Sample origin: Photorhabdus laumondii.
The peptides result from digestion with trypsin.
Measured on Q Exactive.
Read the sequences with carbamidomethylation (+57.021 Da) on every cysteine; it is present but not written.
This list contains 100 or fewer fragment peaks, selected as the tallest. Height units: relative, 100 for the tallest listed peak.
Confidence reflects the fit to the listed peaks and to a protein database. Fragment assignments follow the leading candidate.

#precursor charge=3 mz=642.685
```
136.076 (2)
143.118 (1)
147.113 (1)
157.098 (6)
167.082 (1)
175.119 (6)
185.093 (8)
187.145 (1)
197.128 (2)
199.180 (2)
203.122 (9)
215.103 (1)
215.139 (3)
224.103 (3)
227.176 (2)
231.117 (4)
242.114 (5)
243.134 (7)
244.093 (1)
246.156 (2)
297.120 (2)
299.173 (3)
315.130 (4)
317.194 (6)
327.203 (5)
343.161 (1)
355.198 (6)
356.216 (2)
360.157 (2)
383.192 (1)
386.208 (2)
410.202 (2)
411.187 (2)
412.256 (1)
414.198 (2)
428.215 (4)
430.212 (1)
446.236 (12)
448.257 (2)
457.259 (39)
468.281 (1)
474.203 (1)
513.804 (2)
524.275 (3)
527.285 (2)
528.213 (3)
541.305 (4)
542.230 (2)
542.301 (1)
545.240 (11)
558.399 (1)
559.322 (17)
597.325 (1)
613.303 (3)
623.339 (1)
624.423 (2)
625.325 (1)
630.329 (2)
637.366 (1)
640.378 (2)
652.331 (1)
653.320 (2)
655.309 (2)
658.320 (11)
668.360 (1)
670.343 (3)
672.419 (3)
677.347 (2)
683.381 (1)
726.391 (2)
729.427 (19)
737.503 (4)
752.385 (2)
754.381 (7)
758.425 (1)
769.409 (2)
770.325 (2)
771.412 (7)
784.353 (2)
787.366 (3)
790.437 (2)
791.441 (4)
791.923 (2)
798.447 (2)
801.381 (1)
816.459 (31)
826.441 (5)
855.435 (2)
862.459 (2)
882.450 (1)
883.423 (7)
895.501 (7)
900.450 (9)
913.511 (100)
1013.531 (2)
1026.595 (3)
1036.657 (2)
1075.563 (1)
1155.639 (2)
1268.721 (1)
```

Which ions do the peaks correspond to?
175.119 y1 | 246.156 y2 | 317.194 y3 | 446.236 y4 | 559.322 y5 | 729.427 y7 | 816.459 y8 | 913.511 y9 | 457.259 y9++ | 1026.595 y10 | 513.804 y10++ | 1155.639 y11 | 1268.721 y12 | 231.117 b2 | 360.157 b3 | 474.203 b4 | 545.240 b5 | 658.320 b6 | 771.412 b7 | 900.450 b8 | 1013.531 b9 | 541.305 y5-H2O | 356.216 y7-H2O++ | 798.447 y8-H2O | 895.501 y9-H2O | 448.257 y9-H2O++ | 528.213 b5-NH3 | 754.381 b7-NH3 | 883.423 b8-NH3 | 203.122 a2 | 630.329 a6 | 157.098 int(PS-CO) | 167.082 int(PS-H2O) | 185.093 int(PS) | 199.180 int(LL-CO) | 215.139 int(LE-CO) | 224.103 int(PSG-H2O) | 227.176 int(LL) | 242.114 int(PSG) | 243.134 int(LE) | 244.093 int(EN) | 297.120 int(ENA-H2O) | 299.173 int(NAL) | 315.130 int(ENA) | 343.161 int(VEN) | 355.198 int(IPSG) | 412.256 int(NALL) | 414.198 int(VENA) | 428.215 int(ENAL) | 468.281 int(PSGLI) | 597.325 int(PSGLIE) | 542.301 y5-H2O M+1

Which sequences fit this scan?
MVENALLEIPSGLIEAAR (confidence 99%)